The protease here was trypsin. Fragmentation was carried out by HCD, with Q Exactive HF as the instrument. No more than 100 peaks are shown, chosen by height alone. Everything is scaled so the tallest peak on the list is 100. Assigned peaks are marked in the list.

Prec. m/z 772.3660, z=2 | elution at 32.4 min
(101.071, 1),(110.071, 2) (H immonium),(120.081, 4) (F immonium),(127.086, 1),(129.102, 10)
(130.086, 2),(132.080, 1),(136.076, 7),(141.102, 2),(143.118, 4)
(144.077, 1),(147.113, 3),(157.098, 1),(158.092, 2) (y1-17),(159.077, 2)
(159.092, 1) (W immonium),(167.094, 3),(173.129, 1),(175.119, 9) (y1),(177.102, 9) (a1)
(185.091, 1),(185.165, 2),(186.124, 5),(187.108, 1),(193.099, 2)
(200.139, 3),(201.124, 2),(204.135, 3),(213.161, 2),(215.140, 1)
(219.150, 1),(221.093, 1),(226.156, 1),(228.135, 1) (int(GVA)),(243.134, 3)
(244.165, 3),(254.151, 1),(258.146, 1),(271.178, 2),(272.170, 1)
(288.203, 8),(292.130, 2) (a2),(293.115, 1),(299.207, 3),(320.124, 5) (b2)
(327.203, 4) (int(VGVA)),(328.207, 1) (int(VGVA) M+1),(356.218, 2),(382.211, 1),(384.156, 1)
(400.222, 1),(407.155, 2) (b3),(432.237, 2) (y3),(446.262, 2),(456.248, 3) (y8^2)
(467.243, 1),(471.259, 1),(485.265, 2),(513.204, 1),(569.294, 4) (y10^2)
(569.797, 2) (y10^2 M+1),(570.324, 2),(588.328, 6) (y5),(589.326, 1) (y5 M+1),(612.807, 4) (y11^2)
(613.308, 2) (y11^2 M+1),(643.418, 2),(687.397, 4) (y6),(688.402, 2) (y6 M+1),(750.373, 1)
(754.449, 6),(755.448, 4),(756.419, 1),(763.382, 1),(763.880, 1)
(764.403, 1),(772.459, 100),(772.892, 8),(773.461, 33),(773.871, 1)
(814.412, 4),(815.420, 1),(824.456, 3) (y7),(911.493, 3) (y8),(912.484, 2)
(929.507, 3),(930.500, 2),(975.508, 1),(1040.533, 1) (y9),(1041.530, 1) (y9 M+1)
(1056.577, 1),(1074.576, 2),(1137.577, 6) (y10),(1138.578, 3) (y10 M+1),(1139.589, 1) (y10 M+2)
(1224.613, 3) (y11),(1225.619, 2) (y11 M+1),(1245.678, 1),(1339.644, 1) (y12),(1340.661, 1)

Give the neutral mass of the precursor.
Multiplying (m/z − 1.00728) by 2 gives a neutral mass of 1542.717 Da.

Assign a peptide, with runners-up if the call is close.
[Carbamidomethyl]-FDSPESHVGVAWR
Estimated confidence: high, 90%

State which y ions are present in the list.
y1, y3, y5, y6, y7, y8, y9, y10, y11 and y12.

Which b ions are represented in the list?
b2 and b3.

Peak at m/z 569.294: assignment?
Ion: y10^2. m/z: 569.294. Corresponds to the last 10 residues (PESHVGVAWR), charge 2+.